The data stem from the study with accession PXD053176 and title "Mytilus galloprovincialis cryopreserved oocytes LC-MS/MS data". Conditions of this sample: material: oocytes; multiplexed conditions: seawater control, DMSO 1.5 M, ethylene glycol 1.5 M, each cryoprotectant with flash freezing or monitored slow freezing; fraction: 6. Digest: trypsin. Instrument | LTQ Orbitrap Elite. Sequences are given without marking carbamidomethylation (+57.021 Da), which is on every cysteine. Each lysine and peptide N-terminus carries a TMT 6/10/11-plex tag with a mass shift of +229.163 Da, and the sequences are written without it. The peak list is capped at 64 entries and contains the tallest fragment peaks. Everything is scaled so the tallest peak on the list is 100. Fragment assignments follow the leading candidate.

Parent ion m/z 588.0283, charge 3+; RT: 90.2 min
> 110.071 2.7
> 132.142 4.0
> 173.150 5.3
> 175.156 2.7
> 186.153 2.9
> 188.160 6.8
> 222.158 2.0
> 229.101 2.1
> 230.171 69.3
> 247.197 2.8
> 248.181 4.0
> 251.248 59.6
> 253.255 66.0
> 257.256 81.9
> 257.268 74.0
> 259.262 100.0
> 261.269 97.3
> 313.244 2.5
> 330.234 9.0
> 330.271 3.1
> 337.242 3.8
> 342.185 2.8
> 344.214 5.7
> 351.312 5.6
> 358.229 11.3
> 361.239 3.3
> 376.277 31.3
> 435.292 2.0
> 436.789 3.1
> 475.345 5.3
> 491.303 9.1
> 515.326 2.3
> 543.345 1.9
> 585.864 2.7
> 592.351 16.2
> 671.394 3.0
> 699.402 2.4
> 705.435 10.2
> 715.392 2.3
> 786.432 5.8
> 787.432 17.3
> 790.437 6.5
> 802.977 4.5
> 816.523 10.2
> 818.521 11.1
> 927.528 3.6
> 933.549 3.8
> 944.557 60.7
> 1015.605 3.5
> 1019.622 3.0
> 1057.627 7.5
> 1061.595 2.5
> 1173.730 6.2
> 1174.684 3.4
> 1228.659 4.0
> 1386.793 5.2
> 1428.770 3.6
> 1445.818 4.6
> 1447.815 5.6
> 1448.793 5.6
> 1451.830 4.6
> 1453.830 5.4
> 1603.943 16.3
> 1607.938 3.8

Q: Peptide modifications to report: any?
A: Negative.

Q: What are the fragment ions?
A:
376.28	y1 +K
491.30	y2 +D
592.35	y3 +T
705.44	y4 +L
818.52	y5 +L
933.55	y6 +D
1061.60	y7 +Q
344.21	b1 +N
944.56	b4 +KQD
585.86	b6(2+) +LL
1386.79	b8 +TD
927.53	b4-NH3
230.17	whole tag

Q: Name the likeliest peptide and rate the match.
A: NKQDLLTDK
Chance of being right: 99%

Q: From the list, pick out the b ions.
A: b1, b4, b6 and b8.

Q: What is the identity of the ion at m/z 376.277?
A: Ion: y1. m/z: 376.277. Corresponds to the last residue (K), charge 1+.